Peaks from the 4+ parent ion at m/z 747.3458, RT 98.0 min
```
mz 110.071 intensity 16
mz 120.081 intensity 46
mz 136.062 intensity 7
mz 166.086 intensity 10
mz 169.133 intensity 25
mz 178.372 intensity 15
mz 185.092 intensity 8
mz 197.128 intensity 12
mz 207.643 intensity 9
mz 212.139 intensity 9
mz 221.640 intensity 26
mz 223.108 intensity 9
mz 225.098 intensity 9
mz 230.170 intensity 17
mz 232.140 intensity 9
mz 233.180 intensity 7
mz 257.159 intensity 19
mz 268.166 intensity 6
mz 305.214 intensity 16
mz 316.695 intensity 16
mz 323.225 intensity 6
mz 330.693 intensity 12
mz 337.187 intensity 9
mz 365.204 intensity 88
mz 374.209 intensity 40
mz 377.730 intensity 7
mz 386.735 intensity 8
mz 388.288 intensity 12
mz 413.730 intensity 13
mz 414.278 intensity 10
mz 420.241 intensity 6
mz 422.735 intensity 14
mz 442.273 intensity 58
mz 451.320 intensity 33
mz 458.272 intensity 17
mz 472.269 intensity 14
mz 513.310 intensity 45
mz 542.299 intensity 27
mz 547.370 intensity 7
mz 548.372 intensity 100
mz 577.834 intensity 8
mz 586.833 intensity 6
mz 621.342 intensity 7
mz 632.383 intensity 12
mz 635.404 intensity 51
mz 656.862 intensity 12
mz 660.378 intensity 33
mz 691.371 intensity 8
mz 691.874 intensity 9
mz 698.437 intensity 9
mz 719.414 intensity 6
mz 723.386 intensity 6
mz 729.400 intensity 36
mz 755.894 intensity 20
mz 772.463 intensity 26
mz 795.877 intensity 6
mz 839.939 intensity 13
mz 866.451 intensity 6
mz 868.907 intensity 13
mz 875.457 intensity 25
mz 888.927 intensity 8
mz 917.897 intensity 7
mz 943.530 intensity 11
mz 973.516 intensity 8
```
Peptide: (tmtpro)-HAFSPVAS(ph)VES(ph)AS(ph)GETLHSPK(tmtpro)
Confidence: 85%
Competing matches: (tmtpro)-HAFSPVAS(ph)VES(ph)ASGET(ph)LHSPK(tmtpro) [5%]
The doubt is over which residue is modified.
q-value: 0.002 | Protein: Alpha-2-HS-glycoprotein (Ahsg, P29699) | Species: Mus musculus | Measured neutral mass: 2985.354 Da | Order not fixed by the main ion series: A7-S13, G14-L17
Marked peaks (best match):
110.071 immonium H
120.081 immonium F
169.133 PV-CO internal
185.092 SP internal
197.128 PV internal
221.640 b1 2+
225.098 HS internal
257.159 b2 2+
268.166 PVA internal
305.214 intact tag
330.693 b3 2+
365.204 b4-H2O 2+
374.209 b4 2+
377.730 y4-H2O 2+
386.735 y4 2+
413.730 b5-H2O 2+
414.278 a1
422.735 b5 2+
442.273 b1
451.320 y1
472.269 b6 2+
513.310 b2
542.299 b8-H3PO4 2+
548.372 y2
586.833 y8 2+
621.342 y9-H3PO4 2+
632.383 a3
635.404 y3
656.862 y10-H3PO4 2+
660.378 b3
729.400 b4-H2O
772.463 y4
943.530 b6

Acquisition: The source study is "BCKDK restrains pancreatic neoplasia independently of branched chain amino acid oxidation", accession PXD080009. The specimen is from Mus musculus. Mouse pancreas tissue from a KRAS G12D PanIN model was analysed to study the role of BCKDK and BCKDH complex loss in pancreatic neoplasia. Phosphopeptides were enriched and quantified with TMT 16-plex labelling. Experimental condition: material: pancreas tissue; extract: phosphopeptide enrichment (Fe-NTA). Cleaved with trypsin. The mass spectrometer used was Orbitrap Fusion Lumos, with HCD as the fragmentation method.